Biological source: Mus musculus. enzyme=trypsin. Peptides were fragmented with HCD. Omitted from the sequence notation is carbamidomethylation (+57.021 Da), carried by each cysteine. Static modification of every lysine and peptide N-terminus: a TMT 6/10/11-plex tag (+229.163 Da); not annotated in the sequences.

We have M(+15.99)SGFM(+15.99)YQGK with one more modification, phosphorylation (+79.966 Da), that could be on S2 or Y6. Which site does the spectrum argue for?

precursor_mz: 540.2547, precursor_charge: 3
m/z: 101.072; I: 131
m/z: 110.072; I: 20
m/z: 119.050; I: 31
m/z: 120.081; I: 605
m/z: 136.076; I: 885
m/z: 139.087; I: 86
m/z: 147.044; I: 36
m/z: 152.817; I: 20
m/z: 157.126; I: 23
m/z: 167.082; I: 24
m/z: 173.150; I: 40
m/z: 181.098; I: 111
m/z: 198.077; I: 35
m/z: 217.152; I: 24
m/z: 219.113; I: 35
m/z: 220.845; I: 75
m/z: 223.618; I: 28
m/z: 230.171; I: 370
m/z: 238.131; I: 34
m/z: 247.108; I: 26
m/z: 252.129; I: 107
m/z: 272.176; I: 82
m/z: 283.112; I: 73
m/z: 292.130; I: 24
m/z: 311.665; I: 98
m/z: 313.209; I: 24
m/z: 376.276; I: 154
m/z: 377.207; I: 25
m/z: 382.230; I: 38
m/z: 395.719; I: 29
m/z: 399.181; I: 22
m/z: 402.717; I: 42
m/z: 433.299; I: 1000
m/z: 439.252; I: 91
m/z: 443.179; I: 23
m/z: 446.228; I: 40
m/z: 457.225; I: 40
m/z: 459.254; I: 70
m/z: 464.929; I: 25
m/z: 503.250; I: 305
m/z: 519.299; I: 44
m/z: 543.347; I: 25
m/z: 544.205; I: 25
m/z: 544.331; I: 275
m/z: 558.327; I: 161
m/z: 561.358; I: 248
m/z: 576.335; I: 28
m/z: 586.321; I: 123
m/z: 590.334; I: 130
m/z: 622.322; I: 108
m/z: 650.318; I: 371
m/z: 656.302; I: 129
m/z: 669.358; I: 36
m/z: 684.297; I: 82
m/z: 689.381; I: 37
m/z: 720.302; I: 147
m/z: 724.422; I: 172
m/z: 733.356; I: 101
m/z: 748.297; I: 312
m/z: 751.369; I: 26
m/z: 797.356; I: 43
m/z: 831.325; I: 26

S2, not Y6, is consistent with b2 at 544.205, y4 at 724.422 and b4 at 748.297. S2 carries the modification: M(+15.99)S(+79.97)GFM(+15.99)YQGK.

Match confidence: 99%
Marked peaks: 433.299 is y2, 136.076 is immonium Y, 120.081 is immonium F, 650.318 is b4-H3PO4, 230.171 is intact tag, 748.297 is b4, 503.250 is b3-H3PO4, 544.331 is y3-NH3, 561.358 is y3, 724.422 is y4, 376.276 is y1, 720.302 is a4, 101.072 is immonium Q, 684.297 is b4-CH4SO, 797.356 is b5-H3PO4, 446.228 is b2-H3PO4, 543.347 is y3-H2O, 377.207 is b1, 544.205 is b2, 217.152 is y2++, 292.130 is YQ internal